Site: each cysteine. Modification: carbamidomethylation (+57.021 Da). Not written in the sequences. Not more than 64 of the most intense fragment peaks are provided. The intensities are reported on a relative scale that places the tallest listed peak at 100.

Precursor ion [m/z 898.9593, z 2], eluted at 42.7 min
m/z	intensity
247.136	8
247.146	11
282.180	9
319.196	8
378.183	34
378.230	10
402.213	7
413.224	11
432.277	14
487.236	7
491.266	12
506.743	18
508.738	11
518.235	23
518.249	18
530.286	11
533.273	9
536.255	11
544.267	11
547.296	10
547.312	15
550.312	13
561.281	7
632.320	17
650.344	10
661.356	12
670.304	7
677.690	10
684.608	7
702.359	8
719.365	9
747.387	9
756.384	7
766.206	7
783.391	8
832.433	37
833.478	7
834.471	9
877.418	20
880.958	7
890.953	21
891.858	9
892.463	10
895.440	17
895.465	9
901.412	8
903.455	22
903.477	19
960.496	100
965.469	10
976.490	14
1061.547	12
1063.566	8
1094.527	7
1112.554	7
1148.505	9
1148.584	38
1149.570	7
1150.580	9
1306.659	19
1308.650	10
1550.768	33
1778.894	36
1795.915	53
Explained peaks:
247.146 b2
319.196 y3
378.183 b3
432.277 y4
491.266 b4
530.286 y5-17
547.312 y5
832.433 y8
903.477 y9
960.496 y10
965.469 b10
1061.547 y11
1148.584 y12
1306.659 y14
1550.768 y16
Possible identities:
* VFMISASTGAGVEDLTAK (firm, 99%)
Chemical formula: C78H129N19O27S
Error: +0.8 ppm
Source protein: GTPase Era (era, B8H630)
Protein positions: 166-183
Taxon: Caulobacter vibrioides
Observed mass: 1795.904 Da
Termini: one end was not made by the enzyme
Order taken from the database: V1-F2, S5-A6, G11-E13, T16-K18

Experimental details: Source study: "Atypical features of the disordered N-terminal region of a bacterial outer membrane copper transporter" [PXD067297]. Species sampled: Caulobacter vibrioides NA1000. enzyme=trypsin. Acquired on timsTOF Pro.